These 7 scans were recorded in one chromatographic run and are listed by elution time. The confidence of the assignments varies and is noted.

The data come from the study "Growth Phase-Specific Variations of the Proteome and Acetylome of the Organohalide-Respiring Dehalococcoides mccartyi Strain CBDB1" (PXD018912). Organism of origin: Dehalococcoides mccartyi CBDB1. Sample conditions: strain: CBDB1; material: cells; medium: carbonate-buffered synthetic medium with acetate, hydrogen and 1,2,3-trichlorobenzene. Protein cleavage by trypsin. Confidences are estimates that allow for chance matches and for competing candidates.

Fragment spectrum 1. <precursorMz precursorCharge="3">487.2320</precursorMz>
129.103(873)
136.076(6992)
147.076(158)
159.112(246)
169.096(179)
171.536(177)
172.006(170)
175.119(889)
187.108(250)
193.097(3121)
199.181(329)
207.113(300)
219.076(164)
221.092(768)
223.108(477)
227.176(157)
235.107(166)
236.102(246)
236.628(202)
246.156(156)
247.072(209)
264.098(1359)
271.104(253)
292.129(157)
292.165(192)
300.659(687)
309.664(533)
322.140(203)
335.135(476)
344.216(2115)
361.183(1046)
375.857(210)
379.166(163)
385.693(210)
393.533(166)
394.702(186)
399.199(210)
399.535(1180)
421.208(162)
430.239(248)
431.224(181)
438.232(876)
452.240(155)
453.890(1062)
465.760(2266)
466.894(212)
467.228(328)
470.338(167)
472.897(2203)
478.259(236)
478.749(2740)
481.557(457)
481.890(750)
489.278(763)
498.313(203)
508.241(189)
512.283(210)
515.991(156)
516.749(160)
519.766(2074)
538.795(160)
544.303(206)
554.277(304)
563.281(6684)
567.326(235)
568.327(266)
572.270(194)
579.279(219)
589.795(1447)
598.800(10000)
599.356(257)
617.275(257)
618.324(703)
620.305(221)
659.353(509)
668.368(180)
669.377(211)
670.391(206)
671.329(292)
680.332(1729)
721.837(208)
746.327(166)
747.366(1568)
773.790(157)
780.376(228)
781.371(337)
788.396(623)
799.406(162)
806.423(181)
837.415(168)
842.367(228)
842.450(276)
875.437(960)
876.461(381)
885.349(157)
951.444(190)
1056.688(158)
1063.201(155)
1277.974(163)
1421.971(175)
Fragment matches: 175.119 = y1 +R, 361.183 = y3 +GE, 489.278 = y4 +K, 618.324 = y5 +E, 309.664 = y5(2+), 747.366 = y6 +E, 438.232 = y7(2+) +K, 519.766 = y8(2+) +Y, 563.281 = y9(2+) +S, 375.857 = y9(3+), 598.800 = y10(2+) +A, 399.535 = y10(3+), 680.332 = y11(2+) +Y, 453.890 = y11(3+), 264.098 = b2 +[+43.0058]-GY, 335.135 = b3 +A, 842.367 = b7, 236.628 = y4-NH3(2+), 300.659 = y5-H2O(2+), 554.277 = y9-H2O(2+), 589.795 = y10-H2O(2+), 671.329 = y11-H2O(2+), 236.102 = a2, 481.557 = prec-NH3(3+), 207.113 = internal YA-CO, 235.107 = internal YA, 292.165 = internal YK, 322.140 = internal YAS, 421.208 = internal YKE, 508.241 = internal SYKE, 136.076 = Imm-Y, 481.890 = prec-NH3(3+) M+1
Sequence: [+43.0058]-GYASYKEEKGER
Confidence: 80%
Close rivals: none in contention

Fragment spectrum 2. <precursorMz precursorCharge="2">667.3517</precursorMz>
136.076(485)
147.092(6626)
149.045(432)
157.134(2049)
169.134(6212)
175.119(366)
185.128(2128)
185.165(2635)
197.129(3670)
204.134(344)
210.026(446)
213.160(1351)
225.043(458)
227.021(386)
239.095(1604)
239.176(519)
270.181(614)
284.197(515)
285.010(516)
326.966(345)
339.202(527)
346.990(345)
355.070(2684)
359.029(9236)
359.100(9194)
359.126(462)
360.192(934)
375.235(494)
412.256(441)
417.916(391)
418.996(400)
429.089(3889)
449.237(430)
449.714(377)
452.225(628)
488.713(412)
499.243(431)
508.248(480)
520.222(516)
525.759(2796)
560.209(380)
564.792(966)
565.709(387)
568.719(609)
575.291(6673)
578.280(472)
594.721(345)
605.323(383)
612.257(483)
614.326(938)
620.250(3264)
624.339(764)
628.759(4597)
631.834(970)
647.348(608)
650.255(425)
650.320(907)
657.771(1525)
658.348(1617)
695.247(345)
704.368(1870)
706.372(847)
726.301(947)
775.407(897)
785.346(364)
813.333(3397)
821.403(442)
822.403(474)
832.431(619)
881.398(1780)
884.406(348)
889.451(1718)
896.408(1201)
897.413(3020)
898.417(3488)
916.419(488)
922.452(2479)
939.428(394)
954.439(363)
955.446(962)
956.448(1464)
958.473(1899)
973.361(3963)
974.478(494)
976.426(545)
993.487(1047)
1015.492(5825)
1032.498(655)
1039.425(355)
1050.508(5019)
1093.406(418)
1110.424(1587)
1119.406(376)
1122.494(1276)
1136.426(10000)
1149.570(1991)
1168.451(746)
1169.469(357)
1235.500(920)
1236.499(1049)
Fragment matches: 204.134 = y2 +GK, 449.237 = y5 +GST, 578.280 = y6 +E, 706.372 = y7 +K, 821.403 = y8 +D, 922.452 = y9 +T, 993.487 = y10 +A, 1050.508 = y11 +G, 525.759 = y11(2+), 1149.570 = y12 +V, 575.291 = y12(2+), 631.834 = y13(2+) +L, 185.128 = b2 +AL, 284.197 = b3 +V, 412.256 = b5 +GA, 1032.498 = y11-H2O, 157.134 = a2, 658.348 = prec-H2O(2+)
Sequence: ALVGATDKEGSTGK
Confidence: 99%
Close rivals: none in contention
Bond coverage: 10 of 13
Cleavage: one end was not made by the enzyme

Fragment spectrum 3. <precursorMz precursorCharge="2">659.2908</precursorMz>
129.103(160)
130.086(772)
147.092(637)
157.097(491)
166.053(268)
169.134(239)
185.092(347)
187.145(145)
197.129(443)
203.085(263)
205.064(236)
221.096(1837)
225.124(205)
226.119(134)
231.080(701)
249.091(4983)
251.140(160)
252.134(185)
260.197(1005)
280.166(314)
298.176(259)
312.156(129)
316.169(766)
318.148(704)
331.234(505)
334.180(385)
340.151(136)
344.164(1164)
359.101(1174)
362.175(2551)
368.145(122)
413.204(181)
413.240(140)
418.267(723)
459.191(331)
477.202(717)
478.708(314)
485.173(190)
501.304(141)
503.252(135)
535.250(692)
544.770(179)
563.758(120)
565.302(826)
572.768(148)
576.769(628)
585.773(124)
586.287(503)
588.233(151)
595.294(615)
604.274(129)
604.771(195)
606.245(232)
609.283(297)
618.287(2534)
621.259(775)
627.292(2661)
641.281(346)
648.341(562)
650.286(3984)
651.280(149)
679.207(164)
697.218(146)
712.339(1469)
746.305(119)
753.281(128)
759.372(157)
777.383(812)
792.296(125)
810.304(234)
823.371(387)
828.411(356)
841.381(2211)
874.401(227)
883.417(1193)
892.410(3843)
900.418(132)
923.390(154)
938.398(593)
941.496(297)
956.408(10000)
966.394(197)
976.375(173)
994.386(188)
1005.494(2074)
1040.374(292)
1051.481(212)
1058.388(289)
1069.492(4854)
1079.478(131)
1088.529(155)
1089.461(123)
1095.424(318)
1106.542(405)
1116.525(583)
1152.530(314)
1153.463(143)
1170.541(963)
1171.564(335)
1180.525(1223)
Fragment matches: 260.197 = y2 +IK, 331.234 = y3 +A, 418.267 = y4 +S, 712.339 = y6 +MM[+31.9898], 841.381 = y7 +E, 956.408 = y8 +D, 478.708 = y8(2+), 1069.492 = y9 +I, 535.250 = y9(2+), 1170.541 = y10 +T, 585.773 = y10(2+), 249.091 = b2 +M[+15.9949]T, 362.175 = b3 +I, 477.202 = b4 +D, 606.245 = b5 +E, 1058.388 = b9, 129.103 = y1-H2O, 130.086 = y1-NH3, 823.371 = y7-H2O, 938.398 = y8-H2O, 1051.481 = y9-H2O, 1152.530 = y10-H2O, 576.769 = y10-H2O(2+), 185.092 = b2-CH4SO, 231.080 = b2-H2O, 298.176 = b3-CH4SO, 344.164 = b3-H2O, 413.204 = b4-CH4SO, 459.191 = b4-H2O, 588.233 = b5-H2O, 994.386 = b9-CH4SO, 1040.374 = b9-H2O, 1153.463 = b10-H2O, 221.096 = a2, 334.180 = a3, 627.292 = prec-CH4SO(2+), 650.286 = prec-H2O(2+)
Sequence: M[+15.9949]TIDEMM[+31.9898]SAIK
Confidence: 55%
Close rivals: M[+15.9949]TIDEM[+31.9898]MSAIK (35%)
The peaks do not settle the modification site.

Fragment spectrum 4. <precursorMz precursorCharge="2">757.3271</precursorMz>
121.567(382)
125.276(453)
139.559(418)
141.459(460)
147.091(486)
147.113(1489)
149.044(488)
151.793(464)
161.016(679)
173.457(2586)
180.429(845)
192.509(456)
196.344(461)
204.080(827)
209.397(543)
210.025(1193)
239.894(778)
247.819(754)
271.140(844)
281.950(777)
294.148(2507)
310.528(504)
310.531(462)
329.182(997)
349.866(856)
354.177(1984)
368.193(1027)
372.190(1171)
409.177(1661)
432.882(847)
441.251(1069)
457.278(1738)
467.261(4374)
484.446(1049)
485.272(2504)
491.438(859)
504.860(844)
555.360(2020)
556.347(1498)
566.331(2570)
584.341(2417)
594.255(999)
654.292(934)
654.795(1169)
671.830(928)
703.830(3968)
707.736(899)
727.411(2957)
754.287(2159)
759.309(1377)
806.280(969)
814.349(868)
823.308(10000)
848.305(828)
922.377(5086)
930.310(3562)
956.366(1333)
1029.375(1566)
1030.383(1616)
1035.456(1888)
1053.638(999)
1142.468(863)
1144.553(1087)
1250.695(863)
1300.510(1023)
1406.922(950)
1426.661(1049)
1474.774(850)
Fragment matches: 147.113 = y1 +K, 930.310 = y7, 1029.375 = y8 +V, 1142.468 = y9 +L, 271.140 = b4, 372.190 = b5 +T, 485.272 = b6 +L, 584.341 = b7 +V, 354.177 = b5-H2O, 467.261 = b6-H2O, 566.331 = b7-H2O, 457.278 = a6, 556.347 = a7, 329.182 = internal GGTL, 1030.383 = y8 M+1
Sequence: VGGGTLVC[+57.0215]C[+57.0215]GQDM[+31.9898]K
Confidence: 35%
Close rivals: none in contention

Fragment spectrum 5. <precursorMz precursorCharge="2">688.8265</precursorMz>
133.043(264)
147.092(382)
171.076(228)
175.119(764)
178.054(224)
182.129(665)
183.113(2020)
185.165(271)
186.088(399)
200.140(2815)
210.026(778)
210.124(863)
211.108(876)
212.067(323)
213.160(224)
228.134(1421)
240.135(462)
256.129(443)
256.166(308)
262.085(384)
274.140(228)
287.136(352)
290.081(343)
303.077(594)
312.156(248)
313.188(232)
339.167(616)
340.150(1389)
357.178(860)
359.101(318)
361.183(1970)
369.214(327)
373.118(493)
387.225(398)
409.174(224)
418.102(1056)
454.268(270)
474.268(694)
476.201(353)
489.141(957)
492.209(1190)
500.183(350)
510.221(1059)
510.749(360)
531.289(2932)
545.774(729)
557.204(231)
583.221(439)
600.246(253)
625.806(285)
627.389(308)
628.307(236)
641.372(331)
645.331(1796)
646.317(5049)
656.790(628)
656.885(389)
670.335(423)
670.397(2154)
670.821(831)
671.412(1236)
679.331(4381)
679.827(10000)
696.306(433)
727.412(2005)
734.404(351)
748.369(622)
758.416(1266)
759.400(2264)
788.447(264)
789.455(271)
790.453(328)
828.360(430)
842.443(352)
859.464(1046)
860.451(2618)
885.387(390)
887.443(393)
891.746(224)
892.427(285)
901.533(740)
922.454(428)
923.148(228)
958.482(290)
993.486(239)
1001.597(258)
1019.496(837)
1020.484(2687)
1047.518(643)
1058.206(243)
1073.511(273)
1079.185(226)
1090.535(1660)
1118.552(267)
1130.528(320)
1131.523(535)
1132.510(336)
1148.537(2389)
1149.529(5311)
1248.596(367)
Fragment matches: 175.119 = y1 +R, 361.183 = y3 +GE, 474.268 = y4 +I, 531.289 = y5 +G, 646.317 = y6 +N[+0.9840], 759.400 = y7 +L, 860.451 = y8 +T, 1020.484 = y9 +C[+57.0215], 510.749 = y9(2+), 1149.529 = y10 +E, 1248.596 = y11 +V, 228.134 = b2 +QV, 357.178 = b3 +E, 1073.511 = b10, 287.136 = y2-NH3, 628.307 = y6-H2O, 842.443 = y8-H2O, 1131.523 = y10-H2O, 1132.510 = y10-NH3, 210.124 = b2-H2O, 211.108 = b2-NH3, 339.167 = b3-H2O, 340.150 = b3-NH3, 500.183 = b4-NH3, 600.246 = b5-H2O, 828.360 = b7-H2O, 885.387 = b8-H2O, 200.140 = a2, 679.827 = prec-H2O(2+), 262.085 = internal C[+57.0215]T, 290.081 = internal EC[+57.0215], 133.043 = Imm-C(cam)
Sequence: QVEC[+57.0215]TLN[+0.9840]GIGER
Confidence: 98%
Close rivals: none in contention
Bond coverage: 11 of 11
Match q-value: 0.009

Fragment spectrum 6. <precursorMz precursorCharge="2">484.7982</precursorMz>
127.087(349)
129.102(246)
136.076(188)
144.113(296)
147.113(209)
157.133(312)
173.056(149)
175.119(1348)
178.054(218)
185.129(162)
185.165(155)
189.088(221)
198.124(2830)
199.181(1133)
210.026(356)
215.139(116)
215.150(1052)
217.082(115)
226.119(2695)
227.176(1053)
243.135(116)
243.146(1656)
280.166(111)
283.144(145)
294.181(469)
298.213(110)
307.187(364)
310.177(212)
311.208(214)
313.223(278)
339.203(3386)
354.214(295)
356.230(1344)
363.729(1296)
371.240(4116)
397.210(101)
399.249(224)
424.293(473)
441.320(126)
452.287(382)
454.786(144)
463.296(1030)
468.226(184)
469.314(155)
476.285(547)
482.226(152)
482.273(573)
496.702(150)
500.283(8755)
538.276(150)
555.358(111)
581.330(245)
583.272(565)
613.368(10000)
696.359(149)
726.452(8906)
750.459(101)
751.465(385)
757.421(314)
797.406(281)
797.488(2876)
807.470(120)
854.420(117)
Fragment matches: 175.119 = y1 +R, 371.240 = y3 +PV, 500.283 = y4 +E, 613.368 = y5 +I, 307.187 = y5(2+), 726.452 = y6 +L, 363.729 = y6(2+), 797.488 = y7 +A, 399.249 = y7(2+), 243.146 = b2 +K[+43.0058]A, 356.230 = b3 +L, 469.314 = b4 +I, 354.214 = y3-NH3, 482.273 = y4-H2O, 226.119 = b2-NH3, 339.203 = b3-NH3, 452.287 = b4-NH3, 581.330 = b5-NH3, 144.113 = a1, 215.150 = a2, 441.320 = a4, 476.285 = prec-NH3(2+), 157.133 = internal AL-CO, 185.129 = internal AL, 199.181 = internal LI-CO, 215.139 = internal IE-CO, 227.176 = internal LI, 243.135 = internal IE, 298.213 = internal ALI
Sequence: K[+43.0058]ALIEPVR
Confidence: 80%
Close rivals: [+43.0058]-KALIEPVR (10%)
The peaks do not settle the modification site.

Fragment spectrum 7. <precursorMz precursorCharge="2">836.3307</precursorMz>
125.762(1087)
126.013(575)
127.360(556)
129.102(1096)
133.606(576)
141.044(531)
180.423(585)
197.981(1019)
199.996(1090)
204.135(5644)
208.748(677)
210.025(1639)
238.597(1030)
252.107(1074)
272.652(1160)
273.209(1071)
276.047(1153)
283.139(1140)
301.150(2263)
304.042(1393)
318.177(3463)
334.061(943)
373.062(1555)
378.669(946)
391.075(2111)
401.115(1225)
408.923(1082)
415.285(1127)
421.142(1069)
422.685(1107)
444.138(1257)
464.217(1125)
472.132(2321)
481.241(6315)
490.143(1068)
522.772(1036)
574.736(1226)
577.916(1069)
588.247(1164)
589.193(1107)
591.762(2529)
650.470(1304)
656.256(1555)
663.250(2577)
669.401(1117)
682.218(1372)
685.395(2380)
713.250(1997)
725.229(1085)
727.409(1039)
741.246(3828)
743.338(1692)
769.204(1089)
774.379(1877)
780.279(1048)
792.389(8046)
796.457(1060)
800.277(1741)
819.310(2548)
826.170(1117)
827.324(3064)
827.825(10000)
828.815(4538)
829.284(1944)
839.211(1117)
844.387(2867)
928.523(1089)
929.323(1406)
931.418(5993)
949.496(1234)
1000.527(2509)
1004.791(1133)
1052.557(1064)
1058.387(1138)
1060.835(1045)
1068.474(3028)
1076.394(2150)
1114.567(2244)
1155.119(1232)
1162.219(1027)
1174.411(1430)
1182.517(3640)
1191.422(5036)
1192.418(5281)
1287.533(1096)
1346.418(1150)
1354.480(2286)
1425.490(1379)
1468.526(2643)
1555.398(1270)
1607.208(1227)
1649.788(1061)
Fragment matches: 204.135 = y2 +GK, 318.177 = y3 +N, 481.241 = y4 +Y, 743.338 = y6 +FD, 844.387 = y7 +T, 931.418 = y8 +S, 1068.474 = y9 +H, 1182.517 = y10 +N, 591.762 = y10(2+), 304.042 = b2 +C[+39.9949]C[+57.0215], 391.075 = b3 +S, 490.143 = b4 +V, 741.246 = b6 +NH, 929.323 = b8 +ST, 1076.394 = b9 +F, 1191.422 = b10 +D, 1354.480 = b11 +Y, 1468.526 = b12 +N, 129.102 = y1-H2O, 301.150 = y3-NH3, 464.217 = y4-NH3, 373.062 = b3-H2O, 472.132 = b4-H2O, 1058.387 = b9-H2O, 276.047 = a2, 713.250 = a6, 827.324 = prec-H2O(2+), 827.825 = prec-NH3(2+), 252.107 = internal NH, 1192.418 = b10 M+1
Sequence: C[+39.9949]C[+57.0215]SVNHSTFDYNGK
Confidence: 90%
Close rivals: none in contention
Bond coverage: 11 of 13